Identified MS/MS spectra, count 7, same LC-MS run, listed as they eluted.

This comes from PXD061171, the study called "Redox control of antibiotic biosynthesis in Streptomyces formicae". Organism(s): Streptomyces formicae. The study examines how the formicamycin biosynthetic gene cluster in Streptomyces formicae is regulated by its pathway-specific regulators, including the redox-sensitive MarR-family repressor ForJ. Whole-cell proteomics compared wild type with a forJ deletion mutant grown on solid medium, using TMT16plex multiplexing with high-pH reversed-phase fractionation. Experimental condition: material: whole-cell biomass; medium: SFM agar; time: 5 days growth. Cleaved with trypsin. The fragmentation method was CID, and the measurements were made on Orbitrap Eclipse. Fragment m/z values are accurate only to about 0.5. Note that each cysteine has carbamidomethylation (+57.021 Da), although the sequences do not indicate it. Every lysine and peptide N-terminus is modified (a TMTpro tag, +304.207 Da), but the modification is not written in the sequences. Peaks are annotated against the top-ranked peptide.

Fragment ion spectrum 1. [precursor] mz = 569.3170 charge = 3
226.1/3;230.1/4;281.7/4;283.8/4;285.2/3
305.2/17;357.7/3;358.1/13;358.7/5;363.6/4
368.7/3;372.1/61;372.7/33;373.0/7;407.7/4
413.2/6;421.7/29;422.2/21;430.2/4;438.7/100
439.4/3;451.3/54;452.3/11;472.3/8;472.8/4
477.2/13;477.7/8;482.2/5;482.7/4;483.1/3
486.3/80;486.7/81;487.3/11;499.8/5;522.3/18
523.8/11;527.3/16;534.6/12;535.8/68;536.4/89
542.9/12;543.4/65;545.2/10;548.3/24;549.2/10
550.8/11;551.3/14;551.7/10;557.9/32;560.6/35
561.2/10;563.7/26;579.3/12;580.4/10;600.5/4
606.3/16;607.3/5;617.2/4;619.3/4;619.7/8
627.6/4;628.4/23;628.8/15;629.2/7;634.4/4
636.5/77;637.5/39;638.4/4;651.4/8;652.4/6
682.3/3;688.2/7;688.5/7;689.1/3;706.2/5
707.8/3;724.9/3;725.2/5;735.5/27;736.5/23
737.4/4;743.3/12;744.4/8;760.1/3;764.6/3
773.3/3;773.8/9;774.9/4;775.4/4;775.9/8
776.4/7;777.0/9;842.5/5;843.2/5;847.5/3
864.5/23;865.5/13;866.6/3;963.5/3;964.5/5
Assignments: 451.3 -> y1 +K, 579.3 -> y2 +Q, 636.5 -> y3 +G, 735.5 -> y4 +V, 864.5 -> y5 +E, 550.8 -> y7(2+) +HV, 606.3 -> b3 +EGD, 743.3 -> b4 +H, 372.1 -> b4(2+), 842.5 -> b5 +V, 421.7 -> b5(2+), 486.7 -> b6(2+) +E, 535.8 -> b7(2+) +V, 452.3 -> y1 M+1, 607.3 -> b3 M+1, 637.5 -> y3 M+1, 865.5 -> y5 M+1
Proposed peptide: EGDHVEVGQK [99%]
Modified residues: only the fixed ones | Calculated mass: 1704.9292 Da

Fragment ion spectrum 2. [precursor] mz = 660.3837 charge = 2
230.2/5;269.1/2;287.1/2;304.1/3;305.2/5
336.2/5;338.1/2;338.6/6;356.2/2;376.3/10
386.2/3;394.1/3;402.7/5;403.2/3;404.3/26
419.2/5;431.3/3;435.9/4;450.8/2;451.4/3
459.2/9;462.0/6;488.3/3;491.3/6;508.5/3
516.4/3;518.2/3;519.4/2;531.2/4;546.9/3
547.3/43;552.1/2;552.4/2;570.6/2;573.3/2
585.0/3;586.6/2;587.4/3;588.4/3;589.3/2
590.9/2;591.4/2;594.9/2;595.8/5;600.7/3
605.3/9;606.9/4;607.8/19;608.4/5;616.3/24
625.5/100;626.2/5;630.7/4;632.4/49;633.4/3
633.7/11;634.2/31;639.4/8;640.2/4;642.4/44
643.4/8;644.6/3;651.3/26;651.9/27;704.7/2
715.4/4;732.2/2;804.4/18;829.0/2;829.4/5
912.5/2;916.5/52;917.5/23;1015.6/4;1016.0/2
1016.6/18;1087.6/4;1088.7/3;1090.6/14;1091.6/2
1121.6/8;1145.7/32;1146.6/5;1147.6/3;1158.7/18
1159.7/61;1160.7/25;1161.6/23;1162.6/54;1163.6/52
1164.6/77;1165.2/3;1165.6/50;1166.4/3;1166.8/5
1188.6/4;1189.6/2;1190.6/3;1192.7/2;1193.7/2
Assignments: 304.1 -> y2 +ER, 403.2 -> y3 +V, 516.4 -> y4 +L, 715.4 -> y6 +AQ, 829.4 -> y7 +N, 916.5 -> y8 +S, 459.2 -> y8(2+), 404.3 -> b1 +V, 491.3 -> b2 +S, 605.3 -> b3 +N, 804.4 -> b5 +AQ, 917.5 -> b6 +L, 1016.6 -> b7 +V, 1145.7 -> b8 +E, 287.1 -> y2-NH3, 386.2 -> y3-NH3, 587.4 -> b3-H2O, 376.3 -> a1, 651.3 -> p-H2O(2+), 1146.6 -> b8 M+1
Proposed peptide: VSNAQLVER [99%]
Modified residues: only the fixed ones | Calculated mass: 1318.7530 Da

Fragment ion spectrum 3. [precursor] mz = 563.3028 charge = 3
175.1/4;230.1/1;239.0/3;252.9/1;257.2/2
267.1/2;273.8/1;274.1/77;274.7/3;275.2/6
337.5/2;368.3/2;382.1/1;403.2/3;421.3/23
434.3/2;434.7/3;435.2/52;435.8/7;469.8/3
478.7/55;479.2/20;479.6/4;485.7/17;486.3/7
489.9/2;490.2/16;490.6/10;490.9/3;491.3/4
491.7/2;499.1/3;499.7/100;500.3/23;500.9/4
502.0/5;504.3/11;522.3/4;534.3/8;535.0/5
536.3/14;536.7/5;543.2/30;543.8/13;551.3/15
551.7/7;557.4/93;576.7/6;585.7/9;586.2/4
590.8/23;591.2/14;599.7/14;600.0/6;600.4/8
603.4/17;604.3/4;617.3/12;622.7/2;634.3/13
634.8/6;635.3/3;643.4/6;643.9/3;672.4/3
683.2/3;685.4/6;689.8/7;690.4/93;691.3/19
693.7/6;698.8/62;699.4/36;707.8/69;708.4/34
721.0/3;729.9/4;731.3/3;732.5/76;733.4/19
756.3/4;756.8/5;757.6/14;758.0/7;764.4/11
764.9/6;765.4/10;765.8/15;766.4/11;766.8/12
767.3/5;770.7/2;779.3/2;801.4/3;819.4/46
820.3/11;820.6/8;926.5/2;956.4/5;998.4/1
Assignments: 175.1 -> y1 +R, 274.1 -> y2 +V, 403.2 -> y3 +E, 490.2 -> y4 +S, 603.4 -> y5 +L, 690.4 -> y6 +S, 819.4 -> y7 +E, 956.4 -> y8 +H, 478.7 -> y8(2+), 536.3 -> y9(2+) +D, 504.3 -> b3 +AGA, 617.3 -> b4 +L, 732.5 -> b5 +D, 435.2 -> b6(2+) +H, 998.4 -> b7 +E, 499.7 -> b7(2+), 543.2 -> b8(2+) +S, 599.7 -> b9(2+) +L, 643.4 -> b10(2+) +S, 707.8 -> b11(2+) +E, 757.6 -> b12(2+) +V, 257.2 -> y2-NH3, 486.3 -> b3-H2O, 590.8 -> b9-H2O(2+), 634.3 -> b10-H2O(2+), 698.8 -> b11-H2O(2+), 557.4 -> p-H2O(3+), 604.3 -> y5 M+1, 691.3 -> y6 M+1, 733.4 -> b5 M+1, 820.3 -> y7 M+1
Proposed peptide: AGALDHESLSEVR [99%]
Modified residues: only the fixed ones | Calculated mass: 1686.8862 Da

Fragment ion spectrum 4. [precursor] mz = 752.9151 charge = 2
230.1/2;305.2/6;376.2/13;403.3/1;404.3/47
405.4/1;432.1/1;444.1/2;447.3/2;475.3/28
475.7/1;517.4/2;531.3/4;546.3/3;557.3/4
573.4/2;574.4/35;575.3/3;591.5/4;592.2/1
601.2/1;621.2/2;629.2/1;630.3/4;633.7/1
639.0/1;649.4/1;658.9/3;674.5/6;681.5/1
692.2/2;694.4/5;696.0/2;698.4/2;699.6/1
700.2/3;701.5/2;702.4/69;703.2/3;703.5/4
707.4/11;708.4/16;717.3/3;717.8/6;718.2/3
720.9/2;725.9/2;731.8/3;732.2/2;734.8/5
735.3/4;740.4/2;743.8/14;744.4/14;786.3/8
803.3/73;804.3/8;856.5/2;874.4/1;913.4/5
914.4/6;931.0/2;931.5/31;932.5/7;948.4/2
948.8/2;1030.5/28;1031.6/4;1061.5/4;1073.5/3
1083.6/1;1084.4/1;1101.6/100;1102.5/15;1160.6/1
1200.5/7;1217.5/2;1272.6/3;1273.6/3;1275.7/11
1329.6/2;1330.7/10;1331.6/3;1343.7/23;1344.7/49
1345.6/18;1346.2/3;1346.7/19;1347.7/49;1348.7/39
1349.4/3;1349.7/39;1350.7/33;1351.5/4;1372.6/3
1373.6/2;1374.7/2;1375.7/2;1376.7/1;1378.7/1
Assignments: 803.3 -> y8, 931.5 -> y9 +Q, 1030.5 -> y10 +V, 1101.6 -> y11 +A, 404.3 -> b1 +V, 475.3 -> b2 +A, 574.4 -> b3 +V, 702.4 -> b4 +Q, 856.5 -> b6 +PG, 1073.5 -> b8 +GC, 1330.7 -> b11 +SGL, 786.3 -> y8-NH3, 914.4 -> y9-NH3, 1200.5 -> b10-NH3, 376.2 -> a1, 546.3 -> a3, 674.5 -> a4, 743.8 -> p-H2O(2+), 405.4 -> b1 M+1, 804.3 -> y8 M+1, 932.5 -> y9 M+1, 1031.6 -> y10 M+1, 1102.5 -> y11 M+1, 1331.6 -> b11 M+1
Proposed peptide: VAVQPGGCSGLR [99%]
Modified residues: only the fixed ones | Calculated mass: 1503.8152 Da

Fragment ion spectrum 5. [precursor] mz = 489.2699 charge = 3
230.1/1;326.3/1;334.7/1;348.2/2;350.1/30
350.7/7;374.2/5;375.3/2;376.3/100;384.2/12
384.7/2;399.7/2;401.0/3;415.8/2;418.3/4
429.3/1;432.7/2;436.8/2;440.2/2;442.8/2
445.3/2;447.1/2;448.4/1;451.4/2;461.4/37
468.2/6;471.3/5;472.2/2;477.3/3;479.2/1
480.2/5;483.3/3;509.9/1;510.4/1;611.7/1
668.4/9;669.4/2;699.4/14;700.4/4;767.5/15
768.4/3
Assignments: 374.2 -> y4, 699.4 -> y7 +PLD, 350.1 -> y7(2+), 399.7 -> y8(2+) +V, 668.4 -> b3 +ESF, 767.5 -> b4 +V, 384.2 -> b4(2+), 432.7 -> b5(2+) +P, 471.3 -> y5-H2O, 375.3 -> y4 M+1, 472.2 -> y5-H2O M+1, 669.4 -> b3 M+1, 700.4 -> y7 M+1, 768.4 -> b4 M+1
Proposed peptide: ESFVPLDGAAR [90%]
Modified residues: only the fixed ones | Calculated mass: 1464.7897 Da

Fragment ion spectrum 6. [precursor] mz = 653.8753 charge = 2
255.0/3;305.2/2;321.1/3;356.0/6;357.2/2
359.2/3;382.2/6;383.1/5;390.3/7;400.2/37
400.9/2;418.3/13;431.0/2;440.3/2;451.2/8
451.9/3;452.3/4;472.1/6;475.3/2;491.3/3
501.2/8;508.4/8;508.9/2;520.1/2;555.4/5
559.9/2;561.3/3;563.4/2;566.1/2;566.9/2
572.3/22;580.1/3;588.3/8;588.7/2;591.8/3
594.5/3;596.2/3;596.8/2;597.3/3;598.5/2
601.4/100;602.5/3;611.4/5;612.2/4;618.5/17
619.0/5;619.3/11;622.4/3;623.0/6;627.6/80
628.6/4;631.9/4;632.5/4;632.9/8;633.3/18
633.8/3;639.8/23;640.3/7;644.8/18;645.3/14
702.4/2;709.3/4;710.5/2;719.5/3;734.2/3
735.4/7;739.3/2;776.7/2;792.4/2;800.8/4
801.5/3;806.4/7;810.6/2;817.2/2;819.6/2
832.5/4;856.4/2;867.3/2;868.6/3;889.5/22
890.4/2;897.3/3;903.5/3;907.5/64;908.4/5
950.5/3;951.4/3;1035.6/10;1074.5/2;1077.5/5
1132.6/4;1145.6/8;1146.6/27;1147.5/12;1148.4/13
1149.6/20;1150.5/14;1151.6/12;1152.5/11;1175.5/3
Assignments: 400.2 -> y3 +QPR, 572.3 -> y5 +GD, 832.5 -> y7 +FI, 889.5 -> y8 +G, 418.3 -> b1 +I, 475.3 -> b2 +G, 622.4 -> b3 +F, 735.4 -> b4 +I, 792.4 -> b5 +G, 907.5 -> b6 +D, 1035.6 -> b7 +Q, 1132.6 -> b8 +P, 382.2 -> y3-H2O, 390.3 -> a1, 594.5 -> a3, 644.8 -> p-H2O(2+), 890.4 -> y8 M+1, 908.4 -> b6 M+1
Proposed peptide: IGFIGDQPR [98%]
Modified residues: only the fixed ones | Calculated mass: 1305.7366 Da

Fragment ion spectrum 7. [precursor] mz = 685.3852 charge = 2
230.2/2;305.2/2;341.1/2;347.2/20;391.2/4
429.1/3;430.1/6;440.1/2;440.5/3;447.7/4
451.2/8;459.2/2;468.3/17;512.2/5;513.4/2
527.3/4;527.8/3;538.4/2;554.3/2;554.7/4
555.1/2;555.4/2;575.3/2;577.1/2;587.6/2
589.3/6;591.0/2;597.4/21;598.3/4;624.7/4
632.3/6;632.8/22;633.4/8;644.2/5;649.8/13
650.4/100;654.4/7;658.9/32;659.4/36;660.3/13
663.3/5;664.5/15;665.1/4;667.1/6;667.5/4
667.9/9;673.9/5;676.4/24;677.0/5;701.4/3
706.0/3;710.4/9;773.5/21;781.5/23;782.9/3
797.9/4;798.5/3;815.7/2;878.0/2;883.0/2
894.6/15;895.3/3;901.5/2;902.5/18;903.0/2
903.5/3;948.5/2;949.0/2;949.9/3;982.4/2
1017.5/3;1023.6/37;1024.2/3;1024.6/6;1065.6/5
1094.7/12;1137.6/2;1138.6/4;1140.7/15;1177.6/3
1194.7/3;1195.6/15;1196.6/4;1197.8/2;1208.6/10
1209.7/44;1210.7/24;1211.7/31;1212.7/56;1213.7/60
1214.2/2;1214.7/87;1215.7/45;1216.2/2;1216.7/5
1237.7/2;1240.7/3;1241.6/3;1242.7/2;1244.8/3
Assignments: 347.2 -> y3 +ATR, 589.3 -> y5 +LE, 773.5 -> y7 +LA, 902.5 -> y8 +E, 468.3 -> b1 +Y, 597.4 -> b2 +E, 710.4 -> b3 +L, 781.5 -> b4 +A, 894.6 -> b5 +L, 1023.6 -> b6 +E, 1094.7 -> b7 +A, 1195.6 -> b8 +T, 459.2 -> y4-NH3, 1177.6 -> b8-H2O, 676.4 -> p-H2O(2+), 598.3 -> b2 M+1, 1196.6 -> b8 M+1
Proposed peptide: YELALEATR [99%]
Modified residues: only the fixed ones | Calculated mass: 1368.7574 Da